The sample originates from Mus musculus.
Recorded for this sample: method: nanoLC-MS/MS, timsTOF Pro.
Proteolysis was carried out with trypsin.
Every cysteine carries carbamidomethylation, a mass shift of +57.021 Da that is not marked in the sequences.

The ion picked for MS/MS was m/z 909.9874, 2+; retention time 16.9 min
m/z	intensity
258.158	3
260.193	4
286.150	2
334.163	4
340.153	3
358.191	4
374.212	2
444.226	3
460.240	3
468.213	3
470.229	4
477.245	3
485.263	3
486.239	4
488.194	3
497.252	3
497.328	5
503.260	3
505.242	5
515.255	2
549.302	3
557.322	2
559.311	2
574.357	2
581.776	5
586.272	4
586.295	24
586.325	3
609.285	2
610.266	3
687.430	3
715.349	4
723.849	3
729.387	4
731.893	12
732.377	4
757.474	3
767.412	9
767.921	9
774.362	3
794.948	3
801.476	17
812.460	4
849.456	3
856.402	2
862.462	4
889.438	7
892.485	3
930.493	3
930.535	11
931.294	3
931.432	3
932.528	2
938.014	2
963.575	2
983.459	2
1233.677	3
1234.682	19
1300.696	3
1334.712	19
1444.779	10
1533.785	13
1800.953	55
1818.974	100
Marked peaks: 260.193 (y2), 574.357 (y5), 687.430 (y6), 801.476 (y7), 930.535 (y8), 1233.677 (y11), 1334.712 (y12), 731.893 (y13 2+), 1533.785 (y14), 767.412 (y14 2+), 286.150 (b2), 586.295 (b5), 889.438 (b8), 557.322 (y5-NH3), 1444.779 (y13-H2O), 468.213 (b4-NH3), 258.158 (a2), 767.921 (y14 2+ M+1)
First choice: WVAQTGFVENINSILK
P(correct): 99%
Elemental formula: C84H131N21O24
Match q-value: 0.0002
From protein: Adenylate kinase 7 (Ak7, Q9D2H2)
Location: 233-248
Species: Mus musculus
Observed mass: 1817.960 Da
Residues the ladder does not order: W1-V2, G6-V8, N12-I14, L15-K16